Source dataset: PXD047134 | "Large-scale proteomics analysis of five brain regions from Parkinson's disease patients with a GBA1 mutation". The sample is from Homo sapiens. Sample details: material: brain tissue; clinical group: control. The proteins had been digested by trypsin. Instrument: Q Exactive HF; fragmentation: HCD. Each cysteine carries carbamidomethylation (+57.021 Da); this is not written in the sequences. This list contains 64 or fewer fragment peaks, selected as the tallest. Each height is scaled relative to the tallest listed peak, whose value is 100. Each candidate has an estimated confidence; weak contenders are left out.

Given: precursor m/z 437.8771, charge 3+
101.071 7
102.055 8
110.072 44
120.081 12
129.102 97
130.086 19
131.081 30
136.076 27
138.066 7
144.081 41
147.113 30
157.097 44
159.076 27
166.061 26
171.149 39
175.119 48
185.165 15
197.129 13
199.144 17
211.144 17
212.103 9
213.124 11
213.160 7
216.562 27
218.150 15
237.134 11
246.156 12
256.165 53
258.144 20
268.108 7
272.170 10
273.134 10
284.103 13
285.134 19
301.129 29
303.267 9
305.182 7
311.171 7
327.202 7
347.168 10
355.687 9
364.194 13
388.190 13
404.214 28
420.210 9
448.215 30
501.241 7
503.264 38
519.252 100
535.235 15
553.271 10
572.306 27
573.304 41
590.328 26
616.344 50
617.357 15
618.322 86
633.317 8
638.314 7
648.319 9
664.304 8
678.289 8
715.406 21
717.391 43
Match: SREYQLN[Deamidated]DSAK
Confidence: high, 90%
Modifications: deamidation on N7
Theoretical neutral mass: 1310.6103 Da
Explained intensity: 17%
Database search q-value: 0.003
From protein: Guanine nucleotide-binding protein G(o) subunit alpha (GNAO1, P09471)
Location: 144-154
Taxon: Homo sapiens
Precursor neutral mass: 1310.609 Da
Order not shown by the fragments: S1-Q5
Peak assignments: 101.071 immonium Q; 102.055 immonium E; 129.102 y1-H2O; 130.086 y1-NH3; 136.076 immonium Y; 147.113 y1; 218.150 y2; 305.182 y3; 420.210 y4; 535.235 y5; 648.319 y6; 664.304 b5